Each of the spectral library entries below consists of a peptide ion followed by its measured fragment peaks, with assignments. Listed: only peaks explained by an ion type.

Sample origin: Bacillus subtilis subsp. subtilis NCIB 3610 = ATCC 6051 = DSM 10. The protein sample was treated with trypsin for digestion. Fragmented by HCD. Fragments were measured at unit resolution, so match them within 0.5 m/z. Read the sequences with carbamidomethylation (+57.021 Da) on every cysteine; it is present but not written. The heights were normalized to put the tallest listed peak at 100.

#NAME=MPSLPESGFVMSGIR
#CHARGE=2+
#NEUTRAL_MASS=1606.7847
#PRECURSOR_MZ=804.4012
201.16, 12 <a2>
229.13, 15 <b2>
298.15, 44 <b3-18>
316.12, 35 <b3>
401.30, 21 <a4>
429.18, 13 <b4>
432.31, 9 <y4>
526.11, 10 <b5>
563.18, 8 <y5>
690.42, 14 <y13^2>
866.58, 13 <y8>
953.36, 14 <y9>
1082.51, 10 <y10>
1179.57, 100 <y11>
1180.65, 43 <y11 M+1>
//
Assignment confidence: very high, 99%

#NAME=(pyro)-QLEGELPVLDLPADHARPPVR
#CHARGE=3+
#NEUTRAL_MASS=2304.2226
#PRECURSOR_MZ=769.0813
225.12, 9 <b2>
326.12, 4 <a3>
354.15, 12 <b3 or y3-17>
393.12, 3 <b4-18>
411.10, 12 <b4>
412.03, 3 <b4 M+1>
416.93, 18 <y7^2>
425.28, 8 <b8^2>
468.17, 8 <y4>
469.20, 3 <y4 M+1>
540.11, 13 <b5>
541.05, 5 <b5 M+1>
551.60, 10 <y15^3>
558.34, 16 <y10^2>
614.96, 36 <y11^2>
653.28, 3 <b6>
728.94, 21 <y13^2>
818.10, 9 <y15-18^2>
827.17, 100 <y15^2>
832.42, 9 <y7>
833.49, 3 <y7 M+1>
//
Assignment confidence: very high, 99%

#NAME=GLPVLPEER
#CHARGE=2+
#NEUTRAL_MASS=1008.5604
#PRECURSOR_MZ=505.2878
304.14, 21 <y2>
367.15, 8 <b4>
420.35, 90 <y7^2>
513.15, 6 <y4-17>
530.16, 100 <y4>
531.17, 16 <y4 M+1>
643.30, 81 <y5>
644.29, 16 <y5 M+1>
742.28, 29 <y6>
743.31, 4 <y6 M+1>
839.36, 36 <y7>
840.39, 11 <y7 M+1>
//
Assignment confidence: very high, 99%

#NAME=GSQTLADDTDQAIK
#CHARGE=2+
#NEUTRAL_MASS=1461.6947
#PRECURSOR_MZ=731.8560
255.07, 13 <b3-18>
260.19, 8 <y2>
273.07, 8 <b3>
331.23, 14 <y3>
356.13, 30 <b4-18>
374.13, 22 <b4>
441.17, 9 <y4-18>
442.21, 15 <y4-17>
459.18, 21 <y4>
460.21, 8 <y4 M+1>
469.17, 17 <b5-18>
487.25, 7 <b5>
540.11, 8 <b6-18>
558.15, 4 <b6>
574.21, 6 <y5>
675.26, 14 <y6>
676.26, 4 <y6 M+1>
790.41, 21 <y7>
905.56, 42 <y8>
976.61, 100 <y9>
1089.46, 22 <y10>
1090.60, 8 <y10 M+1>
1190.59, 19 <y11>
1191.59, 10 <y11 M+1>
//
Assignment confidence: very high, 99%

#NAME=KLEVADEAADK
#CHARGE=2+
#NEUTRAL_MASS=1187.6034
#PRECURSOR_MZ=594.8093
224.16, 18 <b2-18>
242.15, 23 <b2>
262.07, 40 <y2>
316.10, 15 <y3-17>
333.16, 28 <y3>
353.20, 16 <b3-18>
371.14, 17 <b3>
372.14, 4 <b3 M+1>
387.17, 11 <y4-17>
388.07, 4 <y4-17 M+1>
404.16, 31 <y4>
405.08, 6 <y4 M+1>
442.25, 17 <a4>
452.12, 5 <b4-18>
453.17, 5 <b4-17>
470.20, 14 <b4>
515.28, 8 <y5-18>
533.10, 28 <y5>
533.98, 7 <y5 M+1>
541.39, 12 <b5>
639.26, 3 <b6-17>
648.16, 23 <y6>
649.26, 4 <y6 M+1>
656.18, 12 <b6>
719.20, 45 <y7>
720.21, 13 <y7 M+1>
818.34, 50 <y8>
819.28, 10 <y8 M+1>
856.45, 13 <b8>
927.32, 8 <b9>
928.43, 5 <b9 M+1>
929.34, 11 <y9-18>
947.35, 100 <y9>
948.42, 34 <y9 M+1>
1042.48, 16 <b10>
1060.42, 65 <y10>
1061.40, 35 <y10 M+1>
//
Assignment confidence: very high, 99%

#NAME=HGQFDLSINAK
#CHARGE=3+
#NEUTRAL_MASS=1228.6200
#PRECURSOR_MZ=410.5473
218.19, 19 <y2>
332.23, 41 <y3>
393.22, 100 <b7^2>
515.20, 86 <y5-17>
516.30, 23 <y5-17 M+1>
532.26, 74 <y5>
533.33, 21 <y5 M+1>
585.22, 71 <b5>
//
Assignment confidence: very high, 99%